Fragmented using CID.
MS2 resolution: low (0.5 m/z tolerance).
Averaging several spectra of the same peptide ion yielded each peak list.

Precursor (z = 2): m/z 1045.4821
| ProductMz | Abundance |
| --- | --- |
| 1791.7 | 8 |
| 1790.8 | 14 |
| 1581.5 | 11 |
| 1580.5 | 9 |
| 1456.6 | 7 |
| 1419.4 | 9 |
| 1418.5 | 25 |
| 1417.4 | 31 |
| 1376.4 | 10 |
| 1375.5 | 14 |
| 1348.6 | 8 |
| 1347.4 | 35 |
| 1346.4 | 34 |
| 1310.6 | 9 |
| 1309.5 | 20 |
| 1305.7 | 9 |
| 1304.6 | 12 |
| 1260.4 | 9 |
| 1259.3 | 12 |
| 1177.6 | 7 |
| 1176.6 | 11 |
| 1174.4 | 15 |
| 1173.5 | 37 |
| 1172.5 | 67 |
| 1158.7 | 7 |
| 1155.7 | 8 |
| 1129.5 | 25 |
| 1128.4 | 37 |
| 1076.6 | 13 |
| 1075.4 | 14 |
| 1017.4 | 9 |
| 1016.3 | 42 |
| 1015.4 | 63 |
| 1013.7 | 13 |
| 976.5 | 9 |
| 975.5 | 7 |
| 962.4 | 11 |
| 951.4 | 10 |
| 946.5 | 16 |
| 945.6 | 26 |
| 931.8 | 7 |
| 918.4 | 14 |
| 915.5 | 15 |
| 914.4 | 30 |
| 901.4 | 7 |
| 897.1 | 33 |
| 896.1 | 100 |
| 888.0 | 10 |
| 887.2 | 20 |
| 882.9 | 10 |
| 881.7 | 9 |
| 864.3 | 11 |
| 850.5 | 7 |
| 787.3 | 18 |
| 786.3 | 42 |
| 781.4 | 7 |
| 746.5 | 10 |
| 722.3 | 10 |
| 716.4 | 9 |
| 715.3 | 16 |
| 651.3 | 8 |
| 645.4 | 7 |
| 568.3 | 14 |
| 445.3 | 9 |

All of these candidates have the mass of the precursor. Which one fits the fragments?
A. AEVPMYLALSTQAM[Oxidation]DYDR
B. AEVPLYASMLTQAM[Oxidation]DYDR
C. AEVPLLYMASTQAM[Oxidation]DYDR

Answer B: AEVPLYASMLTQAM[Oxidation]DYDR.

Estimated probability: 99%
Peak annotations:
568.3 y4+
645.4 a6+
715.3 y5+
786.3 y6+
787.3 y6+ M+1
896.1 y15++
914.4 y7+
915.5 y7+ M+1
945.6 y16++
962.4 b9+
1015.4 y8+
1016.3 y8+ M+1
1075.4 b10+
1128.4 y9+
1129.5 y9+ M+1
1158.7 b11-H2O+
1176.6 b11+
1177.6 b11+ M+1
1259.3 y10+
1260.4 y10+ M+1
1304.6 b12+
1305.7 b12+ M+1
1346.4 y11+
1347.4 y11+ M+1
1375.5 b13+
1376.4 b13+ M+1
1417.4 y12+
1418.5 y12+ M+1
1580.5 y13+
1581.5 y13+ M+1
1790.8 y15+
1791.7 y15+ M+1